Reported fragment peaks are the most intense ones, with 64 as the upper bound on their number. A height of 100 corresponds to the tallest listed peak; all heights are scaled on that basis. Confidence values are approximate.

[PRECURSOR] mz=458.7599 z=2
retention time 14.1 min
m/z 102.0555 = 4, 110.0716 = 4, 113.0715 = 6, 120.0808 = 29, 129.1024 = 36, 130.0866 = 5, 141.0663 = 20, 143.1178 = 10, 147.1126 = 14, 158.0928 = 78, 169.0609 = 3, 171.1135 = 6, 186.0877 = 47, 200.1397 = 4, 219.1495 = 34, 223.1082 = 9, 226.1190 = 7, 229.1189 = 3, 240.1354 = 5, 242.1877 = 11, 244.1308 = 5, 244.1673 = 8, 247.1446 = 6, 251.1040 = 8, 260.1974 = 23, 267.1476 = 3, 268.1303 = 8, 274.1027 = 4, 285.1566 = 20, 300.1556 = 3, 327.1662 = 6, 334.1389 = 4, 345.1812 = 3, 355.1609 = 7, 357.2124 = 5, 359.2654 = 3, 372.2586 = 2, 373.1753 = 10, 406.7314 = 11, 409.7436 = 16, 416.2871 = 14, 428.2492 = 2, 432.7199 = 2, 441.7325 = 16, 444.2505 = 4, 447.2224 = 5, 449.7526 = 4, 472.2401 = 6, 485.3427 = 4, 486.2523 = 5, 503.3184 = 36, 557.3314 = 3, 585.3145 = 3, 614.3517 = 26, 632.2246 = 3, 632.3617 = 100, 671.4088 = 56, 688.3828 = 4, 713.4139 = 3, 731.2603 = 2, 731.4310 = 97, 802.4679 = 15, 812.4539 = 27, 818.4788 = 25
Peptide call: NAVESGVLK (0.99)
Mods: none | Chemical formula: C39H69N11O14 | Calculated mass: 915.5025 Da | Error: +2.9 ppm | Share of listed intensity explained: 63% | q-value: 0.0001 | Protein match: Ornithine cyclodeaminase (MMP1218, Q6LXX7) | Position in protein: 289-297 | Species: Methanococcus maripaludis | Precursor neutral mass: 915.505 Da
Interpreted peaks: 147.1126: y1; 260.1974: y2; 359.2654: y3; 416.2871: y4; 503.3184: y5; 632.3617: y6; 731.4310: y7; 802.4679: y8; 186.0877: b2; 285.1566: b3; 129.1024: y1-H2O; 130.0866: y1-NH3; 242.1877: y2-H2O; 614.3517: y6-H2O; 713.4139: y7-H2O; 357.2124: y7-H2O++; 169.0609: b2-NH3; 267.1476: b3-H2O; 268.1303: b3-NH3; 158.0928: a2; 449.7526: precursor-H2O++; 143.1178: internal-AV-CO; 171.1135: internal-AV; 226.1190: internal-SGV-H2O; 229.1189: internal-VE; 244.1308: internal-SGV; 274.1027: internal-ESG; 300.1556: internal-AVE; 373.1753: internal-VESG; 102.0555: imm(E)

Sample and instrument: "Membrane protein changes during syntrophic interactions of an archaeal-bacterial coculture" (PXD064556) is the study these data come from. Species listed for the study: Nitratidesulfovibrio vulgaris str. Hildenborough and Methanococcus maripaludis S2. Recorded for this sample: treatment: monoculture; material: whole cells; medium: CCMA medium, anaerobic, 37 °C; time: stationary phase. The sample was digested using trypsin. Acquired on Orbitrap Exploris 480 with HCD.